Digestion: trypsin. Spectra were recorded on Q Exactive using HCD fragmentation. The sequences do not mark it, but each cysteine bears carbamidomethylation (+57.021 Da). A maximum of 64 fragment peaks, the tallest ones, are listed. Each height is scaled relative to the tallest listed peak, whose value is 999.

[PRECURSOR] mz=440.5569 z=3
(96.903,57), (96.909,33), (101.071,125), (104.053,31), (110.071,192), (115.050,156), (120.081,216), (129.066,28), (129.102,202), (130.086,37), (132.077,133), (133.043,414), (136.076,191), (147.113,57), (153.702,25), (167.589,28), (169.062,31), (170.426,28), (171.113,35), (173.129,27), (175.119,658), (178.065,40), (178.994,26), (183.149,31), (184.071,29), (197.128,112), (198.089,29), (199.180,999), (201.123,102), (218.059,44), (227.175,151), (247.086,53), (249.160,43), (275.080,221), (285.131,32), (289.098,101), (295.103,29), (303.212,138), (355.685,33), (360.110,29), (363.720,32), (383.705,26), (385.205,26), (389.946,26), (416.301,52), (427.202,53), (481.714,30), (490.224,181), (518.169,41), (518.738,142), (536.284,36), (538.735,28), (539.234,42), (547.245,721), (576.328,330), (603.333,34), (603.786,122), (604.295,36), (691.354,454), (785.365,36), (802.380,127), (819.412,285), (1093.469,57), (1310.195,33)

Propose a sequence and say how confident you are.
LLGGCQDCLKR (prob. 99%)

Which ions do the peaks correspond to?
y1: 175.12
y2: 303.21
y3: 416.30
y4: 576.33
y5: 691.35
y6: 819.41
y7++: 490.22
y8++: 518.74
y9++: 547.25
y10++: 603.79
b2: 227.18
y6-NH3: 802.38
y7-NH3++: 481.71
y9-NH3++: 538.74
a2: 199.18
int. GG: 115.05
int. LG: 171.11
int. GC: 218.06
int. GGC: 275.08
int. CQ: 289.10
imm. Q: 101.07
imm. C(cam): 133.04

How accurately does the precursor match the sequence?
Calculation gives m/z 440.5568, hence an error of +0.2 ppm.

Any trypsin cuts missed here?
Missed cleavages: 1; C-terminal to K10.

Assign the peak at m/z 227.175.
The peak at m/z 227.175 comes from b2, that is, the first 2 residues (LL), charge 1+.

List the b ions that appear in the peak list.
b2.